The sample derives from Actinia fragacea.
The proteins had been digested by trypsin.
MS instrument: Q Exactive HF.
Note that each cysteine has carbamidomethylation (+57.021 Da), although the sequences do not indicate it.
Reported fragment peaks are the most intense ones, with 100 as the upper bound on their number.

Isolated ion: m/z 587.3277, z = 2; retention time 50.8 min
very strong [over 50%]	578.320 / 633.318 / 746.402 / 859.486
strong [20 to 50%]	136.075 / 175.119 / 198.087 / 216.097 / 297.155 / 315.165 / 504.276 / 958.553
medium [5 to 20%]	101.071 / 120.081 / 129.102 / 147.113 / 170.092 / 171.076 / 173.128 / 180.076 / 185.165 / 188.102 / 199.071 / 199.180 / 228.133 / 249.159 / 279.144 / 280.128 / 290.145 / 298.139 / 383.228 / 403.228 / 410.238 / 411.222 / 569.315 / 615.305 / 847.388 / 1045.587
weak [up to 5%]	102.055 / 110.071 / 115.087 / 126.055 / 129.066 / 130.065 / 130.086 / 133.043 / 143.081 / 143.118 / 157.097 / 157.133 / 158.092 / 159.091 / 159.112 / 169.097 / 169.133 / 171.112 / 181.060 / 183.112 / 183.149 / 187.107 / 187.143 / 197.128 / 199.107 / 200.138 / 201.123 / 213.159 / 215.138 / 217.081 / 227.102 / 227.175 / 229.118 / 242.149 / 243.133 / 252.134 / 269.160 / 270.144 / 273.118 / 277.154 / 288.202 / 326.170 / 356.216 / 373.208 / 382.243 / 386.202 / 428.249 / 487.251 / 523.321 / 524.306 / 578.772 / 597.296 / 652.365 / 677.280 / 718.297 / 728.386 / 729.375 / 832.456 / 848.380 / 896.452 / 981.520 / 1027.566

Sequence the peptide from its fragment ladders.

A neutral mass of 1172.641 Da follows from the precursor at m/z 587.3277 with charge 2+.

Reading the y ions from the C-terminus, with water plus a proton (19.018) as the start:
y1 175.119: +156.101 = R
y2 290.145: +115.026 = D
y3 403.228: +113.083 = L/I
y4 504.276: +101.048 = T
y5 633.318: +129.042 = E
y6 746.402: +113.084 = L/I
y7 859.486: +113.084 = L/I
y8 958.553: +99.067 = V
y9 1045.587: +87.034 = S
From the final y ion to the whole peptide (MH+): 128.06 = Q

b ions read from the N-terminal end; the starting point is a proton (1.007):
b2 216.097: +215.090 = a gap consistent with N + T, or Q + S
b3 315.165: +99.068 = V
b4 428.249: +113.084 = L/I

QSVILETLDR matches; calculated mass 1172.640 Da. Caveat: nothing in these steps tells L from I.

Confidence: confident, 99%
Assigned peaks:
mz,ion
101.071,a1
102.055,imm(E)
158.092,y1-NH3
159.112,int(SV-CO)
169.097,int(SV-H2O)
175.119,y1
185.165,int(VI-CO)
187.107,int(SV)
187.143,int(TL-CO)
188.102,a2
197.128,int(TL-H2O)
198.087,b2-H2O
199.071,b2-NH3
199.180,int(IL-CO)
201.123,int(LD-CO)
213.159,int(VI)
215.138,int(TL)
216.097,b2
227.175,int(IL)
229.118,int(LD)
243.133,int(LE)
273.118,y2-NH3
290.145,y2
297.155,b3-H2O
298.139,b3-NH3
315.165,b3
356.216,int(ILE)
386.202,y3-NH3
403.228,y3
410.238,b4-H2O
411.222,b4-NH3
428.249,b4
487.251,y4-NH3
504.276,y4
523.321,b5-H2O
524.306,b5-NH3
578.320,p-H2O++
615.305,y5-H2O
633.318,y5
652.365,b6-H2O
728.386,y6-H2O
729.375,y6-NH3
746.402,y6
859.486,y7
958.553,y8
981.520,b9-H2O
1027.566,y9-H2O
1045.587,y9